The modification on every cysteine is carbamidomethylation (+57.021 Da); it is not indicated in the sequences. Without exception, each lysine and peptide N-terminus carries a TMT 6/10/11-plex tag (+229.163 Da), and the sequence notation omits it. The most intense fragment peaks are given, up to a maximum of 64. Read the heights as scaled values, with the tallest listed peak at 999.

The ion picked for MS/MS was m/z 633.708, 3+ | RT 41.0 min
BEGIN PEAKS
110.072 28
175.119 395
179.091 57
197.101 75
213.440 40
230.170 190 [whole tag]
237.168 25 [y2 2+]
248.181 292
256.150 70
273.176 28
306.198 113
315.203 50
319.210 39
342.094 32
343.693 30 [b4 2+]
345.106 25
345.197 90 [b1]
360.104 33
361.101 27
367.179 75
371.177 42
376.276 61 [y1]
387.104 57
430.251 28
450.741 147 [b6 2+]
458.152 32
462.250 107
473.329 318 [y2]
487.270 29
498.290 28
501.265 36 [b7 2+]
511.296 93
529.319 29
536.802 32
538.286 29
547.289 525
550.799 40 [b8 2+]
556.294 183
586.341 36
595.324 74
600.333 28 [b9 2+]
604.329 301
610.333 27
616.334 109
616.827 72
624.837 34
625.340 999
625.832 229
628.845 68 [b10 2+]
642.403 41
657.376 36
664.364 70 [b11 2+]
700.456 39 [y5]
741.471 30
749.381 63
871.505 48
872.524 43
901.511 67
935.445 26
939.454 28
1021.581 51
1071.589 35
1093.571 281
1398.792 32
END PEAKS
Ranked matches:
#1 DGQRVDTVVGAVPK | 0.90
Formula: C77[13C]8H145N21[15N]2O25
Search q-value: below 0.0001
From protein: Thioredoxin 1 (trxA, P12243)
Location: 83-96
Taxon: Synechococcus elongatus
Measured neutral mass: 1898.102 Da
Residues whose order the peaks leave open: G2-R4, V5-D6

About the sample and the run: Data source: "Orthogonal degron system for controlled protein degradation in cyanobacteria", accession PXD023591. The sample comes from Synechococcus elongatus PCC 7942 = FACHB-805. Experimental condition: strain: PCC 7942; method: TMT labelling, nanoLC-MS/MS Q Exactive HF-X, HCD DDA; mixed conditions: uninduced, 2 h induced, 4 h induced degron system (3 replicates each). The enzyme used for digestion was trypsin.